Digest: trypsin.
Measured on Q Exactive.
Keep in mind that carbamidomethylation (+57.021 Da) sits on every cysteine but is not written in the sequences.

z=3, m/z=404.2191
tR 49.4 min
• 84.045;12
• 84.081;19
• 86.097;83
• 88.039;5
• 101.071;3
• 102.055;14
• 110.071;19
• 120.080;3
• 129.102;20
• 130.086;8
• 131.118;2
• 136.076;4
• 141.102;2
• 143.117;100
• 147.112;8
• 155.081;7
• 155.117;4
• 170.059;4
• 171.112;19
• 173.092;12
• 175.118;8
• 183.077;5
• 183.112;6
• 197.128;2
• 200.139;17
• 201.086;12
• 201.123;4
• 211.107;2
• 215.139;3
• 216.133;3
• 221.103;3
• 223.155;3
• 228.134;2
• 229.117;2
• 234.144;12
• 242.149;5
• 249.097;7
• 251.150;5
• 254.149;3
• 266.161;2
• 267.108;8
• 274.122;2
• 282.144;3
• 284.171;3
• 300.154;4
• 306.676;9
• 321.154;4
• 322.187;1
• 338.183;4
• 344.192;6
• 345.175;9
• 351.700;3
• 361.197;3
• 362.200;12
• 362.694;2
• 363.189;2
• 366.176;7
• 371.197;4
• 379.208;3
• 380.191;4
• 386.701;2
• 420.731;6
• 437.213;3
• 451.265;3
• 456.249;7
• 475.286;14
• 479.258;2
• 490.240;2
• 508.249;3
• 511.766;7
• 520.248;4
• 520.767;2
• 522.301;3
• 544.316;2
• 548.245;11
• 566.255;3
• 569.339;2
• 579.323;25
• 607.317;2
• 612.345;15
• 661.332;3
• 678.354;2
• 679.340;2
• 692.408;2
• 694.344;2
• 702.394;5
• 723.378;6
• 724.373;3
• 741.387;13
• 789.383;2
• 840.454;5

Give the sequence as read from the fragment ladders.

Converting the precursor at m/z 404.2191 (3+) to neutral mass gives 1209.635 Da.

y ladder, starting at 19.018 for water plus a proton, read from the C-terminus:
y1 147.112: +128.094 = K
y2 234.144: +87.032 = S
y3 362.200: +128.056 = Q
y4 475.286: +113.086 = L/I
y5 612.345: +137.059 = H
y6 741.387: +129.042 = E
y7 840.454: +99.067 = V
The gap from the last y ion to the whole peptide (MH+) is 370.19, which corresponds to a gap, not read here

b series, reading in from the N-terminus, initial value a proton (1.007):
b2 171.112: +170.105 = a gap (could be A + V, or G + L/I, in either order)
b3 300.154: +129.042 = E

Between the cleavages of b 300.154 and y 840.454, by the precursor mass: 71.04 = A

The steps fix <gap 170.105>EAVEHLQSK, where a mass stands for residues that they leave open. Read L as L or I.

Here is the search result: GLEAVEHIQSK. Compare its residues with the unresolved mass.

GL weighs 170.106, for the gap of 170.105.
Peptide mass: 1209.635 Da (calculated).

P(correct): 99%
Fragment annotation: imm(E-H2O) at 84.05 | imm(K-NH3) at 84.08 | imm(L/I) at 86.10 | imm(Q) at 101.07 | imm(E) at 102.06 | imm(H) at 110.07 | y1-H2O at 129.10 | y1-NH3 at 130.09 | a2 at 143.12 | y1 at 147.11 | b2 at 171.11 | y3-NH3^2 at 173.09 | EA-H2O internal at 183.08 | EA internal at 201.09 | VE-CO internal at 201.12 | VE-H2O internal at 211.11 | y2-H2O at 216.13 | HI-CO internal at 223.16 | VE internal at 229.12 | y2 at 234.14 | IQ internal at 242.15 | EH-H2O internal at 249.10 | HI internal at 251.15 | EH internal at 267.11 | b3-H2O at 282.14 | b3 at 300.15 | y5^2 at 306.68 | y3-H2O at 344.19 | y3-NH3 at 345.18 | y3 at 362.20 | VEH internal at 366.18 | HIQ internal at 379.21 | EHI internal at 380.19 | y7^2 at 420.73 | AVEH internal at 437.21 | y8^2 at 456.25 | y4 at 475.29 | VEHI internal at 479.26 | EHIQ internal at 508.25 | y9-H2O^2 at 511.77 | y9^2 at 520.77 | y5 at 612.35 | y6-H2O at 723.38 | y6 at 741.39 | y7 at 840.45